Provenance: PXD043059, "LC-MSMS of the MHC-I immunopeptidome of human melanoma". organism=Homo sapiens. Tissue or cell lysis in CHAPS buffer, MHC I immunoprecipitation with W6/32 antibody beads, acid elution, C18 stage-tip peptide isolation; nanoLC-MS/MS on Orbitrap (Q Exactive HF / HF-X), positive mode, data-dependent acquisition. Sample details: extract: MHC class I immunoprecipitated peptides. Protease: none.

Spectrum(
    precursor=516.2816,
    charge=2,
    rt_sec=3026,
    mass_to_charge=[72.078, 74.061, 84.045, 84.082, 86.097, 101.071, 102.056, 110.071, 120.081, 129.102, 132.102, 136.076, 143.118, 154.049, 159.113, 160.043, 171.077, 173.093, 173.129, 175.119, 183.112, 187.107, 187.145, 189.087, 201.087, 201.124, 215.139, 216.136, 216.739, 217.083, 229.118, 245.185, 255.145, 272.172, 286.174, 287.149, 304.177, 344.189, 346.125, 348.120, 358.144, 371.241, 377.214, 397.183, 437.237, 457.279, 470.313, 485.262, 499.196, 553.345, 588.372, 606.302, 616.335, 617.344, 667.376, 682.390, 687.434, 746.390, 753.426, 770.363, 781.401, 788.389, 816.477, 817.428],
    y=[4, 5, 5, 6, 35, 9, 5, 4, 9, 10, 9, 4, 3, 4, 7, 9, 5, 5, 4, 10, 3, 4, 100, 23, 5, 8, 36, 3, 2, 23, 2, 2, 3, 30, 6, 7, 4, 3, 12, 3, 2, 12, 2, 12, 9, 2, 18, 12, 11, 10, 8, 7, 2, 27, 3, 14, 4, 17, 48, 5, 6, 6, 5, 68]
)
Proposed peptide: TLAEM[Oxidation]VVPR
Probability correct: 0.99
Modifications: oxidation on M5
Theoretical neutral mass: 1030.5481 Da
Observed mass: 1030.549 Da
Residues the ladder does not order: T1-L2
Explained peaks:
74.061: a1+
84.045: imm. E-H2O
86.097: imm. L/I
102.056: imm. E
173.093: internal AE-CO
175.119: y1+
187.145: a2+
201.087: internal AE
215.139: b2+
255.145: y2-NH3+
272.172: y2+
286.174: b3+
371.241: y3+
470.313: y4+
553.345: y5-CH4SO+
617.344: y5+
682.390: y6-CH4SO+
746.390: y6+
753.426: y7-CH4SO+
817.428: y7+